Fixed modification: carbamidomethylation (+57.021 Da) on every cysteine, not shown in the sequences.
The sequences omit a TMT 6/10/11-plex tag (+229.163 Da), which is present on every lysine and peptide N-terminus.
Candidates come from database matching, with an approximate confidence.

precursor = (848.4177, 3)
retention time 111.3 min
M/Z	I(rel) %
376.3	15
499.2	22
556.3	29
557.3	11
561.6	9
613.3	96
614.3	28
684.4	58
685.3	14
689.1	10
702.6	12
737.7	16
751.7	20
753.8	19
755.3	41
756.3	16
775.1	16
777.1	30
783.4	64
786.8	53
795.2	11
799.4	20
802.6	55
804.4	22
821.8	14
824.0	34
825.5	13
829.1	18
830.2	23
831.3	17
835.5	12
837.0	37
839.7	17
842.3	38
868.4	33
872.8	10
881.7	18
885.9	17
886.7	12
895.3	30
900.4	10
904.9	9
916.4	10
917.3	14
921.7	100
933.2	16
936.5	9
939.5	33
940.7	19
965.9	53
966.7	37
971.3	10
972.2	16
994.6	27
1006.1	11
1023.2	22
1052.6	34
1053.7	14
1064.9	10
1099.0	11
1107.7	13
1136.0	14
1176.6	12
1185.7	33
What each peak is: 499.2 (y5) | 556.3 (y6 +G) | 613.3 (y7 +G) | 684.4 (y8 +A) | 755.3 (y9 +A) | 868.4 (b6) | 939.5 (b7 +A) | 1052.6 (b8 +L) | 786.8 (b12^2) | 965.9 (b16^2) | 994.6 (b17^2 +G) | 753.8 (y16-H3PO4^2) | 881.7 (b15-H3PO4^2) | 802.6 (b13-H3PO4^2 or y16^2) | 885.9 (b14-H2O^2 or y18-H2O^2) | 895.3 (y18^2 or b14^2) | 1136.0 (b22-H3PO4^2 or b21^2) | 557.3 (y6 isotope) | 614.3 (y7 isotope) | 685.3 (y8 isotope) | 756.3 (y9 isotope) | 940.7 (b7 isotope) | 1053.7 (b8 isotope)
Match: LLGLELALS[Phospho]S[Phospho]DAESAAGGPAGVR
Confidence: 99%
PTMs: phosphorylation on S9 and phosphorylation on S10; Calculated monoisotopic mass: 2542.2284 Da; Error: +1.1 ppm; Cleavages seen: 9 of 22; Precursor neutral mass: 2542.231 Da; Residues whose order the peaks leave open: L1-L6, S9-A12, E13-S14, P19-R23

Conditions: The biological material was derived from Homo sapiens. Enzymatic digestion was performed using trypsin. Note that the data were acquired on Orbitrap Fusion Lumos with CID fragmentation. Fragment masses are of low resolution, good to about 0.5 m/z.